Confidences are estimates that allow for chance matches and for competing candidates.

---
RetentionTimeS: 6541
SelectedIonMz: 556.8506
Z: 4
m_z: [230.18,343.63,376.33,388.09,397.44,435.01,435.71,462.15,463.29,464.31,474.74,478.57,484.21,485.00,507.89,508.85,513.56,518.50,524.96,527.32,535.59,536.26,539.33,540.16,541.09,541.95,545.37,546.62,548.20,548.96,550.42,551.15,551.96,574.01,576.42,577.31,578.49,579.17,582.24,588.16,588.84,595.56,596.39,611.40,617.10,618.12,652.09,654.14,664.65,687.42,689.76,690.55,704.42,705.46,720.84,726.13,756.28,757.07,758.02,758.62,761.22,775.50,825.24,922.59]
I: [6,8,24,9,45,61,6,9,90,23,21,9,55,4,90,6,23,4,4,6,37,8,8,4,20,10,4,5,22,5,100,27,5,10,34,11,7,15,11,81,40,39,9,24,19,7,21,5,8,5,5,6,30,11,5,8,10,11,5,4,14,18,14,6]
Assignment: [TMT6plex]-SLK[TMT6plex]PAPHLFAQLSK[TMT6plex]
Confidence: 99%
Monoisotopic mass: 2223.3712 Da
Precursor mass error: +0.9 ppm
Cleavages seen: 8 of 13
Organism: Homo sapiens
Order not fixed by the main ion series: S1-A5, P6-H7
Annotation:
mz,ion
376.33,y_1+
397.44,b_7+++
435.01,b_8+++
463.29,y_2+
464.31,y_2+ 13C
478.57,b_5++
484.21,b_9+++
507.89,b_10+++
518.50,y_7++
550.42,b_11+++
576.42,y_3+
577.31,y_3+ 13C
588.16,b_12+++
595.56,b_7++
617.10,b_13+++
652.09,b_8++
687.42,y_4-NH3+
704.42,y_4+
705.46,y_4+ 13C
761.22,b_10++
775.50,y_5+
825.24,b_11++
922.59,y_6+

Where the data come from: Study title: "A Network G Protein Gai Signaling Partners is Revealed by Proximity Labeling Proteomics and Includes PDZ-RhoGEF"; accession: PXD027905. Species sampled: Homo sapiens. The sample was digested using trypsin. Recorded with CID fragmentation (instrument: Orbitrap Fusion). MS2 resolution: low (0.5 m/z tolerance).